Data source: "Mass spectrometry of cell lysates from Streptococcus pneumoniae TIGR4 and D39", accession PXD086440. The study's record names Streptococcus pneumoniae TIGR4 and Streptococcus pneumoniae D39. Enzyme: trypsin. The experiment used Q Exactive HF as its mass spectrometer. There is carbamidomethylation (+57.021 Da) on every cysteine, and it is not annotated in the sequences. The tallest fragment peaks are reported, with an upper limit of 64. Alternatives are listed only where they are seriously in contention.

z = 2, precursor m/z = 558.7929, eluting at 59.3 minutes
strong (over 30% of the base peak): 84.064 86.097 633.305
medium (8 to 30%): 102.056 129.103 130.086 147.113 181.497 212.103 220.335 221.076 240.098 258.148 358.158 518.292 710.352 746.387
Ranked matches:
- QEILDEIEK (prob. 99%)
Mods: none | Elemental formula: C48H81N11O19 | Error: +0.2 ppm | Matched intensity: 67% | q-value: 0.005 | From protein: Isoleucine--tRNA ligase (ileS, Q04JB0) | Residues: 421-429 | Order not fixed by the main ion series: Q1-I3, E6-E8
Fragment ions: 86.097 imm L/I; 102.056 imm E; 129.103 y1-H2O; 130.086 y1-NH3; 147.113 y1; 240.098 b2-H2O; 258.148 y2-H2O; 518.292 y4; 633.305 y5; 746.387 y6